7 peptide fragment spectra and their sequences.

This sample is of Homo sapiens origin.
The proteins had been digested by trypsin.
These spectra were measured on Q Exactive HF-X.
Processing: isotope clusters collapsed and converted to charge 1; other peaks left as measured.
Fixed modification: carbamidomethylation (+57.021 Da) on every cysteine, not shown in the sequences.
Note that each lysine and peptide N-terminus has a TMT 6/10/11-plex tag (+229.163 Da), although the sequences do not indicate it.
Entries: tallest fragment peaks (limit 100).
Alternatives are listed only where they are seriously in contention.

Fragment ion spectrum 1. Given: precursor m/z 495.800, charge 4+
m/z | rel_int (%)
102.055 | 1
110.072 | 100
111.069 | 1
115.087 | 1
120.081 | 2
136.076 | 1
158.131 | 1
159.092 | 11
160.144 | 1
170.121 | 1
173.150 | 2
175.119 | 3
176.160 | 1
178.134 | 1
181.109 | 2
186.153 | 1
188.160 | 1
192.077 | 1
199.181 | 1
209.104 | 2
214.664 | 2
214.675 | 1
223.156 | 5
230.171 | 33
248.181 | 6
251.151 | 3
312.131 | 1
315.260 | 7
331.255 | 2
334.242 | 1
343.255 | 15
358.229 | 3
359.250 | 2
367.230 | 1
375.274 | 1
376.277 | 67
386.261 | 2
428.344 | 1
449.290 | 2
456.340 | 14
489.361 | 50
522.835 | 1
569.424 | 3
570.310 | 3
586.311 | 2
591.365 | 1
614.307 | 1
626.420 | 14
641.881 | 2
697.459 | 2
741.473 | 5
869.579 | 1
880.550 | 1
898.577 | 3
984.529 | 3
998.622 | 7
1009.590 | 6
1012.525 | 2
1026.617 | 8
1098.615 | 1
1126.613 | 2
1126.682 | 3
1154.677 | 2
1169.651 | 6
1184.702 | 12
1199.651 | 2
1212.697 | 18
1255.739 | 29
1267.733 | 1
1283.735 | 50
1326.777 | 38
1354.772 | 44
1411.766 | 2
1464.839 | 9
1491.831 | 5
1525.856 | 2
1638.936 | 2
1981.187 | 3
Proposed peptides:
  IIIGDREWAAHIK | 0.99
Annotated peaks:
- y1 +K, 376.28
- y2 +I, 489.36
- y3 +H, 626.42
- y4 +A, 697.46
- y10, 1411.77
- b1 +I, 343.26
- b2 +I, 456.34
- b3 +I, 569.42
- b5 +GD, 741.47
- b6²⁺ +R, 449.29
- b7 +E, 1026.62
- b8 +W, 1212.70
- b9 +A, 1283.74
- b10 +A, 1354.77
- b11 +H, 1491.83
- y1-NH3, 359.25
- b6-NH3, 880.55
- b7-NH3, 1009.59
- a1, 315.26
- a2, 428.34
- a7, 998.62
- a8, 1184.70
- a9, 1255.74
- a10, 1326.78
- int(AH-CO), 181.11
- int(AH), 209.10
- int(HI-CO), 223.16
- int(HI), 251.15
- imm(E), 102.06
- imm(H), 110.07
- imm(W), 159.09
- cleaved tag, 230.17

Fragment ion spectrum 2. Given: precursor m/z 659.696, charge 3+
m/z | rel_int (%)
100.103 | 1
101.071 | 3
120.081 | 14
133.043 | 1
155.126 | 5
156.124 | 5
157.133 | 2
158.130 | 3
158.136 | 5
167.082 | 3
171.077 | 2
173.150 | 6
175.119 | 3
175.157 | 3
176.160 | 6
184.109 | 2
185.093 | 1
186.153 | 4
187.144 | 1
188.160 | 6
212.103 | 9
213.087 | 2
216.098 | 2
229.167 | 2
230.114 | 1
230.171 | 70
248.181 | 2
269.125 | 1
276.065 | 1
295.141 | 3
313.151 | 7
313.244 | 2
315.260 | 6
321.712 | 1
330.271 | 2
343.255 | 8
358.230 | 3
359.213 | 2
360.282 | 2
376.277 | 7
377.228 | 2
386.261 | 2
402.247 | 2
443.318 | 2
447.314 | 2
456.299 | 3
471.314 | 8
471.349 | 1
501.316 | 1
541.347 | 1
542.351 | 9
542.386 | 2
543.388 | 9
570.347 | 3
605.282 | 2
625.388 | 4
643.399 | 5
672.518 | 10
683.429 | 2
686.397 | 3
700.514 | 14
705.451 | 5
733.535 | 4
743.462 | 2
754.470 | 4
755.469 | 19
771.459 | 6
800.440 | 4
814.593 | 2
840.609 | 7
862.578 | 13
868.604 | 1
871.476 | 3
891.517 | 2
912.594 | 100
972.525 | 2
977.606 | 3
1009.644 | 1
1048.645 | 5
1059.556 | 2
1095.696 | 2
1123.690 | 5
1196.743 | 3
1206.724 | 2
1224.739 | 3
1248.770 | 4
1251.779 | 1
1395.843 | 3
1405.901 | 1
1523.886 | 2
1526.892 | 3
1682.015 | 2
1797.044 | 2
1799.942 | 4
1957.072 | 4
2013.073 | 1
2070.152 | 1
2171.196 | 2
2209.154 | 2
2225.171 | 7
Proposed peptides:
  AGIATQFSTANGQVNLR | 0.90
Annotated peaks:
- y1 +R, 175.12
- y3 +NL, 402.25
- y4 +V, 501.32
- y6 +GQ, 686.40
- y7 +N, 800.44
- y8 +A, 871.48
- y9 +T, 972.53
- y10 +S, 1059.56
- b2 +AG, 358.23
- b3 +I, 471.31
- b4 +A, 542.35
- b5 +T, 643.40
- b6 +Q, 771.46
- b5-H2O, 625.39
- a3, 443.32
- a6, 743.46
- imm(Q), 101.07
- imm(F), 120.08
- cleaved tag, 230.17

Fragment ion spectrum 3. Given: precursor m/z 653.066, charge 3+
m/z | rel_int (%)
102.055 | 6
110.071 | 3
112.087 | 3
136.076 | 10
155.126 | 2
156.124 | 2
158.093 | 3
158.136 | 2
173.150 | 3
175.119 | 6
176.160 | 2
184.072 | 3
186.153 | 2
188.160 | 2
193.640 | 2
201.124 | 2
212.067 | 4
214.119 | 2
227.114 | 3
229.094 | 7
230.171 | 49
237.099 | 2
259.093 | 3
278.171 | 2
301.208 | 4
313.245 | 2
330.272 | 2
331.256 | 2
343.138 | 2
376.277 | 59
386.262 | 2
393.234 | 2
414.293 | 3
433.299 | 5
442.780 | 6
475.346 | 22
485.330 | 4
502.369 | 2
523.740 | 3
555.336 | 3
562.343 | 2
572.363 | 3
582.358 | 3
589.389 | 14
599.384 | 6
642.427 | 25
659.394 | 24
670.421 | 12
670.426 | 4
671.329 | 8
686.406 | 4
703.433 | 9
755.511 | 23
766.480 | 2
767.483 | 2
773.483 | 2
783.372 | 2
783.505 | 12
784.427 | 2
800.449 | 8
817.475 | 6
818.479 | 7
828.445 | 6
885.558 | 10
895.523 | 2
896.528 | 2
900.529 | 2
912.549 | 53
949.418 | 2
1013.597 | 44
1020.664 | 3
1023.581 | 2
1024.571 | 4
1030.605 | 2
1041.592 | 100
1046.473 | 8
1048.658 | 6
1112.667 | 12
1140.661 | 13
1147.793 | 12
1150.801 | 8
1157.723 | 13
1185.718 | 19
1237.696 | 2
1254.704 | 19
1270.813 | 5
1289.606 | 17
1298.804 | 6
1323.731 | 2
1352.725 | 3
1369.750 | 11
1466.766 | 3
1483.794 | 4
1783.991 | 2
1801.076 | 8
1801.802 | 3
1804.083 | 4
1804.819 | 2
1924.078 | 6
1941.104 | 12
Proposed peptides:
  ALYNKHLPEGK | 0.98
Annotated peaks:
- y1 +K, 376.28
- y2 +G, 433.30
- y3 +E, 562.34
- y4 +P, 659.39
- b1 +A, 301.21
- b2 +L, 414.29
- b5 +YNK, 1048.66
- b6 +H, 1185.72
- b7 +L, 1298.80
- a5, 1020.66
- a6, 1157.72
- a7, 1270.81
- imm(E), 102.06
- imm(H), 110.07
- imm(Y), 136.08
- cleaved tag, 230.17

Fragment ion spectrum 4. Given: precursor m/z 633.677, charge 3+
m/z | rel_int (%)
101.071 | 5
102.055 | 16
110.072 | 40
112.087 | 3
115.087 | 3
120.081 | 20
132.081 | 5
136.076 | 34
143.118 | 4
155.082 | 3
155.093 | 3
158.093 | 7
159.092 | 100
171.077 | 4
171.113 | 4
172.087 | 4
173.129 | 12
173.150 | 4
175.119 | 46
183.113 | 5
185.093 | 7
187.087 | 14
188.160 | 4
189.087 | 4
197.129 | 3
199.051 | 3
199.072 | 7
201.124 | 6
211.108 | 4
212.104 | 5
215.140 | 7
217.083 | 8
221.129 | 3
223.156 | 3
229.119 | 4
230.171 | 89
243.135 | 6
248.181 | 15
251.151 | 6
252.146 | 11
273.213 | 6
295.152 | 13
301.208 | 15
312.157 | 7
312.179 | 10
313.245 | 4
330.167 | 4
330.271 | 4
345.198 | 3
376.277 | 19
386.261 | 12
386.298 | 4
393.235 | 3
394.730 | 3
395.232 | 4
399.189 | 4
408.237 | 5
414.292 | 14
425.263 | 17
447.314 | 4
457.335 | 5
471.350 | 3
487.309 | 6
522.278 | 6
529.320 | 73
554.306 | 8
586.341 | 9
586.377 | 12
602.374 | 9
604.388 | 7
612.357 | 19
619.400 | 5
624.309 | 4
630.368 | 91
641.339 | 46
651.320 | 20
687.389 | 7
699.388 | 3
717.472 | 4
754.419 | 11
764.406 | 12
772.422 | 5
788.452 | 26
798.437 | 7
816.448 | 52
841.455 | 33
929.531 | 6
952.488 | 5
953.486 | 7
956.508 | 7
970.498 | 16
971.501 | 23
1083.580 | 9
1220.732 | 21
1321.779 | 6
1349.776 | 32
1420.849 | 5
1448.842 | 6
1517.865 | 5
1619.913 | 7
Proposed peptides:
  AIDTWIESISELHR | 0.99
Annotated peaks:
- y1 +R, 175.12
- y2 +H, 312.18
- y3 +L, 425.26
- y4 +E, 554.31
- y5 +S, 641.34
- y6 +I, 754.42
- y7 +S, 841.46
- y8 +E, 970.50
- y9 +I, 1083.58
- b1 +A, 301.21
- b2 +I, 414.29
- b3 +D, 529.32
- b4 +T, 630.37
- b5 +W, 816.45
- b6 +I, 929.53
- y1-NH3, 158.09
- y2-NH3, 295.15
- y3-NH3, 408.24
- y5-NH3, 624.31
- y8-H2O, 952.49
- b4-H2O, 612.36
- b5-H2O, 798.44
- a1, 273.21
- a2, 386.30
- a4, 602.37
- a5, 788.45
- int(SI-CO), 173.13
- int(SI-H2O), 183.11
- int(DT-CO), 189.09
- int(DT-H2O), 199.07
- int(SI), 201.12
- int(IE-CO), 215.14
- int(DT), 217.08
- int(LH-CO), 223.16
- int(ID), 229.12
- int(IE), 243.14
- int(LH), 251.15
- int(IDT-H2O), 312.16
- int(IDT), 330.17
- imm(E), 102.06
- imm(H), 110.07
- imm(R-NH3), 112.09
- imm(W), 159.09
- cleaved tag, 230.17

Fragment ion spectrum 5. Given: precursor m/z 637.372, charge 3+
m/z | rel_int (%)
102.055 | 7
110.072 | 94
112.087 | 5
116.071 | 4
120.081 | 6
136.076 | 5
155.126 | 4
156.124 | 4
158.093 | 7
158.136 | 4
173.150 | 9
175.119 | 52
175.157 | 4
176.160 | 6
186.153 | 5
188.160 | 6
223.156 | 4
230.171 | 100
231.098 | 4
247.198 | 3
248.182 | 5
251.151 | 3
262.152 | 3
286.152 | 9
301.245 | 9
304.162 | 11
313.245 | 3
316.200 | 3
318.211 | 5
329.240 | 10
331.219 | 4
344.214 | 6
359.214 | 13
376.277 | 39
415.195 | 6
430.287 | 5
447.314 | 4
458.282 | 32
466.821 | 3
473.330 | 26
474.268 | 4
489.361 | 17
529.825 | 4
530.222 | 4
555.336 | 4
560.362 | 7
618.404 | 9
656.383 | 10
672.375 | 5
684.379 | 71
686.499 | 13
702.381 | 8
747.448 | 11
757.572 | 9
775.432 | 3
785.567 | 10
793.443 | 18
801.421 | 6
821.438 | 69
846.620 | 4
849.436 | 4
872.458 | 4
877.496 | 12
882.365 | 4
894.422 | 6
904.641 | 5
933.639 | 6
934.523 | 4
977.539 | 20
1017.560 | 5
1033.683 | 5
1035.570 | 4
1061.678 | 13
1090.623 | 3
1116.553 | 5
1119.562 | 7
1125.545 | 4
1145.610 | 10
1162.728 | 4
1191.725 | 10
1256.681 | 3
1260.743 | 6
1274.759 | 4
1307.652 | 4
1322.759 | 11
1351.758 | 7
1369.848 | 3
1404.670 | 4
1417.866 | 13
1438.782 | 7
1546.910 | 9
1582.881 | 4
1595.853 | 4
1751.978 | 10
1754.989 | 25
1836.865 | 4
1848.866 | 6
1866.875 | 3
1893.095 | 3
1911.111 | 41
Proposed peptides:
  VKVFEECSPK | 0.90
Annotated peaks:
- y1 +K, 376.28
- y2 +P, 473.33
- y3 +S, 560.36
- y5 +EC, 849.44
- y7 +FE, 1125.55
- b1 +V, 329.24
- b2 +K, 686.50
- b3 +V, 785.57
- b4²⁺ +F, 466.82
- b5 +E, 1061.68
- y4-H2O, 702.38
- a1, 301.25
- a3, 757.57
- a5, 1033.68
- imm(E), 102.06
- imm(F), 120.08
- cleaved tag, 230.17

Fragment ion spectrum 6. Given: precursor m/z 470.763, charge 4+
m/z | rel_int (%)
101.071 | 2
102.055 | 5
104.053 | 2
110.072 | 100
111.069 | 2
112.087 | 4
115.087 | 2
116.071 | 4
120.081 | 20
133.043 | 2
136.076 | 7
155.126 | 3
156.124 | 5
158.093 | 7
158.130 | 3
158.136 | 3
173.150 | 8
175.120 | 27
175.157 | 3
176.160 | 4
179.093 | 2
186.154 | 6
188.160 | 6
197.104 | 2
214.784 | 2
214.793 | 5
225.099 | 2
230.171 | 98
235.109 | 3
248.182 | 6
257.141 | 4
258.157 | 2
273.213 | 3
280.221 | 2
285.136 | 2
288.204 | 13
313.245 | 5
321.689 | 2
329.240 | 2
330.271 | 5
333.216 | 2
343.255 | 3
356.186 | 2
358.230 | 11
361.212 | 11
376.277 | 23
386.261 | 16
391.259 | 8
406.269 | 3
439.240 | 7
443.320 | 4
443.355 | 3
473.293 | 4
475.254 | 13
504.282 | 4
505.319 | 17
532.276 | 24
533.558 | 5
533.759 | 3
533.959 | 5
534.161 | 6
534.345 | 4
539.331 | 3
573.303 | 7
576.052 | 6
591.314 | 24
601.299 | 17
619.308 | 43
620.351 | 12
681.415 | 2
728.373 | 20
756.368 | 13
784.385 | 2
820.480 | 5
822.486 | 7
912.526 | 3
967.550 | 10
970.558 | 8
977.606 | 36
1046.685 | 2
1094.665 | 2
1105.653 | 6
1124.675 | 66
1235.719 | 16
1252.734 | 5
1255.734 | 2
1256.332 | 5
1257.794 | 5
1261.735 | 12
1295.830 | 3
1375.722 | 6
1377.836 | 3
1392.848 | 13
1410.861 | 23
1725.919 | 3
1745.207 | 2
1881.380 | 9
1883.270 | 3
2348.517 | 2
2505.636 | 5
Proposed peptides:
  MNGSHFKDEK | 0.99
Annotated peaks:
- y1 +K, 376.28
- y2 +E, 505.32
- y3 +D, 620.35
- y4 +K, 977.61
- y5 +F, 1124.68
- y6 +H, 1261.74
- b1 +M, 361.21
- b2 +N, 475.25
- b3 +G, 532.28
- b4 +S, 619.31
- b5 +H, 756.37
- b8 +FKD, 1375.72
- b4-H2O, 601.30
- a1, 333.22
- a3, 504.28
- a4, 591.31
- a5, 728.37
- int(SH-CO), 197.10
- int(SH), 225.10
- int(HF-CO), 257.14
- int(HF), 285.14
- int(KD), 473.29
- imm(E), 102.06
- imm(M), 104.05
- imm(H), 110.07
- imm(F), 120.08
- cleaved tag, 230.17

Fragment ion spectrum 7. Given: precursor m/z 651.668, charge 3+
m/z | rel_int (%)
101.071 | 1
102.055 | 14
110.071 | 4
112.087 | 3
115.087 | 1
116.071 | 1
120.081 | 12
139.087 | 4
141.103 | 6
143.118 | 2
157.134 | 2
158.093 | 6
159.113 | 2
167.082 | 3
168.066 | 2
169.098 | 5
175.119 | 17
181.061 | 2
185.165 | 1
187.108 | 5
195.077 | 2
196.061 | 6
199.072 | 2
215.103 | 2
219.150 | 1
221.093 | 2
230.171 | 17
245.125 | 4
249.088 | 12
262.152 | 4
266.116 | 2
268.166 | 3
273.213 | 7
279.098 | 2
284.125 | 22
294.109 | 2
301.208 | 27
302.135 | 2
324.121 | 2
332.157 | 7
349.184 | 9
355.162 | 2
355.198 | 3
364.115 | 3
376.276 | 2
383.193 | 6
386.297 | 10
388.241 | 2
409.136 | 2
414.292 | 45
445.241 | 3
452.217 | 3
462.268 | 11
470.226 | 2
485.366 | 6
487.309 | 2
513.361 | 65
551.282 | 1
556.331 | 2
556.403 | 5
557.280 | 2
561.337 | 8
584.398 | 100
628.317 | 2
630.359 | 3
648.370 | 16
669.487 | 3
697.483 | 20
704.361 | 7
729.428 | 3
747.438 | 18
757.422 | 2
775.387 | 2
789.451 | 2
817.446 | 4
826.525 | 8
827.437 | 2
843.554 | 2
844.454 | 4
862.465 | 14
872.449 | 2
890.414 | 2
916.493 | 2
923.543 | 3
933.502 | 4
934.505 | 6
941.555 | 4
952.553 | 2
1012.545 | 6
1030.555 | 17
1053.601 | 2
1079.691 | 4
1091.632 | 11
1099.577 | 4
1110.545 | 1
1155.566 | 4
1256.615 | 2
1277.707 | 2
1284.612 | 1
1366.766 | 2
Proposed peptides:
  ASVCGIFVDFASASHR | 0.85
  anything else | 0.15
Annotated peaks:
- y1 +R, 175.12
- y5, 557.28
- y6 +A, 628.32
- y7 +F, 775.39
- y8 +D, 890.41
- b1 +A, 301.21
- b2 +S, 388.24
- b3 +V, 487.31
- b5 +CG, 704.36
- b6 +I, 817.45
- y1-NH3, 158.09
- a1, 273.21
- a6, 789.45
- imm(H), 110.07
- imm(R-NH3), 112.09
- imm(F), 120.08
- cleaved tag, 230.17